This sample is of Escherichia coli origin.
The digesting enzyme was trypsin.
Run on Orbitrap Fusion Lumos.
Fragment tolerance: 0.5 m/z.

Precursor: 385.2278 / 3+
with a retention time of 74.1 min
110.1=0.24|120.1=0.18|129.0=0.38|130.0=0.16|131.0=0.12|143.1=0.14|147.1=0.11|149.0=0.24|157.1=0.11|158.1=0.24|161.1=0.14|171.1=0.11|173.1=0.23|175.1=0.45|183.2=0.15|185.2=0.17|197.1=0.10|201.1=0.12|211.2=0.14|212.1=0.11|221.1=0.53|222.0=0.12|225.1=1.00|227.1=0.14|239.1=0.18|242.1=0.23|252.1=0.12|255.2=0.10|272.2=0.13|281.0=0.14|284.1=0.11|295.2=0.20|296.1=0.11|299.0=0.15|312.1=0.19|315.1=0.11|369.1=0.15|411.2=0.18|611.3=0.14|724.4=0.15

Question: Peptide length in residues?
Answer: Peptide length = 10 residues.

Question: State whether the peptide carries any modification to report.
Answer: Nope.

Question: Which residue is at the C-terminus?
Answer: That is arginine (R).

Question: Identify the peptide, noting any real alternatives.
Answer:
  TSLQLSIVHR: 0.99

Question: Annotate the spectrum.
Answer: 175.1 = y1, 312.1 = y2, 411.2 = y3, 611.3 = y5, 724.4 = y6, 272.2 = b5++, 157.1 = y1-H2O, 158.1 = y1-NH3, 295.2 = y2-NH3, 171.1 = b2-H2O, 284.1 = b3-H2O, 161.1 = a2, 110.1 = immonium H